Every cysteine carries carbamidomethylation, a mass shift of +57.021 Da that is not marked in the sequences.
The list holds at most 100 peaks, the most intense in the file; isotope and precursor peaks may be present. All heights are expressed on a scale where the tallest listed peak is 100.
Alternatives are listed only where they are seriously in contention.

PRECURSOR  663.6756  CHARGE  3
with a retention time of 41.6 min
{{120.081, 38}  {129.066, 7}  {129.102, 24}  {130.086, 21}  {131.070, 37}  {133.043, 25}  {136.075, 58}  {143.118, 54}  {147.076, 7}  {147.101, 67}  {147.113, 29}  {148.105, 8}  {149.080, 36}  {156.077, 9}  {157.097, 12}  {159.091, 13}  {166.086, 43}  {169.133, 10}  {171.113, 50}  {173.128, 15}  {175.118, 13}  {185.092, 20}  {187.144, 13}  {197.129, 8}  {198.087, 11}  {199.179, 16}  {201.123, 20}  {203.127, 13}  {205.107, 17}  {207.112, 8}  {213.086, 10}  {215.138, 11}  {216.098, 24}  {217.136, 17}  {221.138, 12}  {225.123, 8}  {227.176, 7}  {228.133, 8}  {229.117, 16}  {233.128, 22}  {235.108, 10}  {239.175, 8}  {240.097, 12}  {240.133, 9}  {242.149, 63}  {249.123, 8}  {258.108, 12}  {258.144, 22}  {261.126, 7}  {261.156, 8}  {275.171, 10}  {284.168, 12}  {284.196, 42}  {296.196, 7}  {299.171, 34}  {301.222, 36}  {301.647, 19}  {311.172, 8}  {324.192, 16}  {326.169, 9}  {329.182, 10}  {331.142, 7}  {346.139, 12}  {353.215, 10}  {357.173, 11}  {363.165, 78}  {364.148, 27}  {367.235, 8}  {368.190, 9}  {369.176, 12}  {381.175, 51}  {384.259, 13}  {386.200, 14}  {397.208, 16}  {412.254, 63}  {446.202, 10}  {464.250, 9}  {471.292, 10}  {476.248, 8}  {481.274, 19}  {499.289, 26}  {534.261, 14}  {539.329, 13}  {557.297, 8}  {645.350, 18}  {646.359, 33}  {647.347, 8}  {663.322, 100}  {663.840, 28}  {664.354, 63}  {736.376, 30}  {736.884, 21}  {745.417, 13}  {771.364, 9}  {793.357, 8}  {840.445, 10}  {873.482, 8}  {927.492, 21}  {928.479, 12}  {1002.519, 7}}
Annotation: 120.081 immonium F, 129.102 y1-H2O, 130.086 y1-NH3, 136.075 immonium Y, 143.118 a2, 147.113 y1, 171.113 b2, 240.133 b3-H2O, 242.149 internal VAA, 258.144 b3, 284.168 y2, 357.173 internal DVAA, 446.202 internal PSFN, 464.250 y9++, 539.329 y5, 736.376 y14++, 736.884 y14++ 13C, 840.445 y8, 927.492 y9
Peptide call: AVSPYPSFNVSSDVAALHK
How sure: confident
PTMs: none | Monoisotopic mass: 1988.0003 Da | Intensity explained: 25% | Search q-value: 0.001 | Protein: Annexin A1 (Anxa1, P10107) | Species: Mus musculus | Measured neutral mass: 1988.005 Da | Residues the ladder does not order: A1-V2, P4-Y5, P6-V10, S12-V14, A15-L17

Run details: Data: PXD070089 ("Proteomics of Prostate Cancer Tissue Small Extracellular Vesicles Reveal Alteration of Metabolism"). Organism: Mus musculus. Sample details: material: prostate tissue small extracellular vesicles; extract: ultracentrifugation with iodixanol density cushion. Digestion enzyme: trypsin. Mass spectrometer: Q Exactive HF. Fragmentation method: HCD.